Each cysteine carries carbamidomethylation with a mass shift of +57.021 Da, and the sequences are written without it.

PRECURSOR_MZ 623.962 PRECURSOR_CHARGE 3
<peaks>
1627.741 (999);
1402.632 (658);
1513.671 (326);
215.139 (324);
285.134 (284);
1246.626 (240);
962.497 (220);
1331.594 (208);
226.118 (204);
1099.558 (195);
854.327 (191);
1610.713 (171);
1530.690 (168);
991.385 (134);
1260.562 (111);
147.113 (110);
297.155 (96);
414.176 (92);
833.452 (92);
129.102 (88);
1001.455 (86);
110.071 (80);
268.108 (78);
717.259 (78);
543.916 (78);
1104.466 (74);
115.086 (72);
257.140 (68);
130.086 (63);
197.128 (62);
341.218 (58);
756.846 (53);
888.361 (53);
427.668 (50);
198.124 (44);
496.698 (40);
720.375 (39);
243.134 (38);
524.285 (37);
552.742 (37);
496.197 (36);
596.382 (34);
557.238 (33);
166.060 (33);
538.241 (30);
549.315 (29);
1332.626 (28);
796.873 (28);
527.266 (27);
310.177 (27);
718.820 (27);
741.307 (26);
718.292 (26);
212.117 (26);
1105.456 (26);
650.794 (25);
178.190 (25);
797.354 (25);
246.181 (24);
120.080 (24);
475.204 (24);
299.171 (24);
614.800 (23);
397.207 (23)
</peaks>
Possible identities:
1. ELPQAAGVLHHCCSYK - confident
PTMs: only the fixed ones
Chemical formula: C80H124N24O24S2
Share of listed intensity explained: 67%
Precursor neutral mass: 1868.864 Da
Order taken from the database: E1-L2, G7-V8, H11-C12
Ions assigned: {"y14": 1627.741, "y12": 1402.632, "y13-NH3": 1513.671, "a2": 215.139, "y11": 1331.594, "int(PQ)": 226.118, "y6": 854.327, "y14-NH3": 1610.713, "y13": 1530.690, "y7": 991.385, "y10": 1260.562, "y1": 147.113, "int(PQA)": 297.155, "y1-H2O": 129.102, "imm(H)": 110.071, "y8": 1104.466, "y1-NH3": 130.086, "int(AGVL)": 341.218, "y13-H2O 2+": 756.846, "y6 2+": 427.668, "int(PQ-CO)": 198.124, "y7 2+ 13C": 496.698, "b2": 243.134, "int(PQAAGV)": 524.285, "y8 2+": 552.742, "y7 2+": 496.197, "y4": 557.238, "y2": 310.177, "int(AAGV)": 299.171, "y3": 397.207}

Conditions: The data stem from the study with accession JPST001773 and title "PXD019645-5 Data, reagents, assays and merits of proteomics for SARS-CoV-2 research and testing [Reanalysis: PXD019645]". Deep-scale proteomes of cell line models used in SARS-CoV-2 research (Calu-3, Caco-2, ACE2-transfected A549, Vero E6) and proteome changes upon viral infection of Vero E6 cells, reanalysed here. Proteolysis was carried out with trypsin. Source instrument: Orbitrap Fusion Lumos.